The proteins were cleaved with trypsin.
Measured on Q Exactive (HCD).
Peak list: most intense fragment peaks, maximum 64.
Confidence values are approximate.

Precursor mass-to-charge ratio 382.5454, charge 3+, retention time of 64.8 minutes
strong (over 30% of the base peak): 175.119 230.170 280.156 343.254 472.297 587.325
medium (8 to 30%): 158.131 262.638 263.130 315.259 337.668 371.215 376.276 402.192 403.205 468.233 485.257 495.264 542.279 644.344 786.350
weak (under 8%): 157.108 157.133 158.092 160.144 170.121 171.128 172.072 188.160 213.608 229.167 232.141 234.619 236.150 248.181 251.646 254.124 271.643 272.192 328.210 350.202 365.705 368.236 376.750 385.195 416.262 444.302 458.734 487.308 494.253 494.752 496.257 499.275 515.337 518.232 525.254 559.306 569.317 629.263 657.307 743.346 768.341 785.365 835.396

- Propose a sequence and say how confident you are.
  * (+229.16)-IEDGNGRR	0.99

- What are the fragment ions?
  y1-H2O+ = 157.11 | y1-NH3+ = 158.09 | int. GN = 172.07 | y1+ = 175.12 | whole tag = 230.17 | y4++ = 251.65 | y5-NH3++ = 271.64 | y5++ = 280.16 | a1+ = 315.26 | y6++ = 337.67 | b1+ = 343.25 | y3-NH3+ = 371.22 | int. GNGR = 385.20 | y7++ = 402.19 | a2+ = 444.30 | b2+ = 472.30 | y4-NH3+ = 485.26 | y5-NH3+ = 542.28 | y5+ = 559.31 | b3-H2O+ = 569.32 | b3+ = 587.33 | b4+ = 644.34 | y6-NH3+ = 657.31 | y7-H2O+ = 785.37 | y7-NH3+ = 786.35

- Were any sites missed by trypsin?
  The missed-cleavage count is 1, with no cut after R7.